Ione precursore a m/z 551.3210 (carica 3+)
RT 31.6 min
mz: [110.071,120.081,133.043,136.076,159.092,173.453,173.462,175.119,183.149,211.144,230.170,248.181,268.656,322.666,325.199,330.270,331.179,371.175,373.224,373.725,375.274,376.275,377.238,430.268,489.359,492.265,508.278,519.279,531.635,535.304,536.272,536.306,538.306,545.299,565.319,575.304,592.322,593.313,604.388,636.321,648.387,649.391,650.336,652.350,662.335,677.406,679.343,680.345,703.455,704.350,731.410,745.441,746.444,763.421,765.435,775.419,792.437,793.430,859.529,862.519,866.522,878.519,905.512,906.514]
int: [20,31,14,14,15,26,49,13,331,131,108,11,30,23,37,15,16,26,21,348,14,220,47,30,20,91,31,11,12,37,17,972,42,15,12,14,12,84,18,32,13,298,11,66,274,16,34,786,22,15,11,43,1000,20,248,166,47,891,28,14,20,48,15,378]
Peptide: (tmt)-FDTSILPIC(cam)K(tmt)
Match confidence: 99%
Mods: a TMT 6/10/11-plex tag on the N-terminus, carbamidomethylation on C9 and a TMT 6/10/11-plex tag on K10; Theoretical neutral mass: 1650.9421 Da; Intensity explained: 90%; Order taken from the database: none
Peak identities: 376.275 -> y1, 536.306 -> y2, 268.656 -> y2^2, 649.391 -> y3, 325.199 -> y3^2, 746.444 -> y4, 373.725 -> y4^2, 859.529 -> y5, 430.268 -> y5^2, 377.238 -> b1, 492.265 -> b2, 593.313 -> b3, 680.345 -> b4, 793.430 -> b5, 906.514 -> b6, 519.279 -> y2-NH3, 575.304 -> b3-H2O, 662.335 -> b4-H2O, 775.419 -> b5-H2O, 565.319 -> a3, 652.350 -> a4, 765.435 -> a5, 878.519 -> a6, 183.149 -> internal LP-CO, 211.144 -> internal LP, 371.175 -> internal PIC(cam), 120.081 -> Imm-F, 133.043 -> Imm-C(cam), 230.170 -> intact tag

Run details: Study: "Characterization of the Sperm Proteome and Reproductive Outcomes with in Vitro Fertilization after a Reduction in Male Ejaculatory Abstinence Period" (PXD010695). Sampled organism(s): Homo sapiens. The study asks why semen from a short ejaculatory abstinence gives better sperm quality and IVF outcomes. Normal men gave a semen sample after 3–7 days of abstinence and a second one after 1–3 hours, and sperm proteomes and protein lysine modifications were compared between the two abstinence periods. Experimental condition: material: sperm from semen; clinical group: normal. Protease for the digest: trypsin. Instrument: Orbitrap Fusion; fragmentation: HCD.